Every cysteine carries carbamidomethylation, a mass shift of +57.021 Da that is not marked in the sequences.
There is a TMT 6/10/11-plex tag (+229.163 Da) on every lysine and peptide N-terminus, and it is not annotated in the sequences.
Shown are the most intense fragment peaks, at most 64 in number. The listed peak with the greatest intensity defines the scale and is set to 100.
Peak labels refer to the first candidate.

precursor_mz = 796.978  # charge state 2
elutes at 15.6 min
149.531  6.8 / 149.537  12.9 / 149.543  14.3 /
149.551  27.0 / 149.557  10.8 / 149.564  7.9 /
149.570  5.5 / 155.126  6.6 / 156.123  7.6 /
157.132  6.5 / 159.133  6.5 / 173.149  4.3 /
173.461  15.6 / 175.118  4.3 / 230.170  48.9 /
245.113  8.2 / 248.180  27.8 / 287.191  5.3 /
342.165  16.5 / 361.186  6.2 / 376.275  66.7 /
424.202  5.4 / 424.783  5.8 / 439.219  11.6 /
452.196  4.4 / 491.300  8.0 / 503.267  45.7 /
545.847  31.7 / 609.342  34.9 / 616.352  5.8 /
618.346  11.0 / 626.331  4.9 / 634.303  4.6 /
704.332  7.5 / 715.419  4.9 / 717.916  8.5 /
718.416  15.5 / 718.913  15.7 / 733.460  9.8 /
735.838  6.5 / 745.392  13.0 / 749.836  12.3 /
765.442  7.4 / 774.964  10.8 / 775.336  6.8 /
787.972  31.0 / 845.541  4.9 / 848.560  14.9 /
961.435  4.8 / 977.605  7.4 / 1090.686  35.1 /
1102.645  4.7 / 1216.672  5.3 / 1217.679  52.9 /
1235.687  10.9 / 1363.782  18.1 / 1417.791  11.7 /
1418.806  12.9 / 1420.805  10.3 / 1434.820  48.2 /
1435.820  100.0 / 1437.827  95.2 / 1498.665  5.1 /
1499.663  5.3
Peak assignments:
| m/z | ion |
|---|---|
| 376.275 | y1 |
| 1217.679 | b7 |
| 230.170 | cleaved tag |
| 503.267 | b3 |
| 1090.686 | y5 |
| 609.342 | b7++ |
| 545.847 | y5++ |
| 787.972 | precursor-H2O++ |
| 848.560 | y3 |
| 745.392 | b5 |
| 491.300 | y2 |
| 977.605 | y4 |
| 616.352 | b4 |
| 287.191 | b1 |
| 715.419 | internal-DLEK |
| 1102.645 | b6 |
Match: GTDLEKDK
Confidence: 99%
Formula: C61[13C]12H124N13[15N]3O22
Matched intensity: 38%
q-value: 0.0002
Protein: Testis-expressed basic protein 1 (TSBP1, Q5SRN2)
Position in protein: 280-287
Precursor neutral mass: 1591.941 Da

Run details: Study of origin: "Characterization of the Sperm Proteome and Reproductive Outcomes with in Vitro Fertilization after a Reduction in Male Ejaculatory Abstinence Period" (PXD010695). Sample from Homo sapiens. Sample details: material: sperm from semen; clinical group: normal. Proteins were subjected to digestion with trypsin. The mass spectrometer used was Orbitrap Fusion, with HCD as the fragmentation method.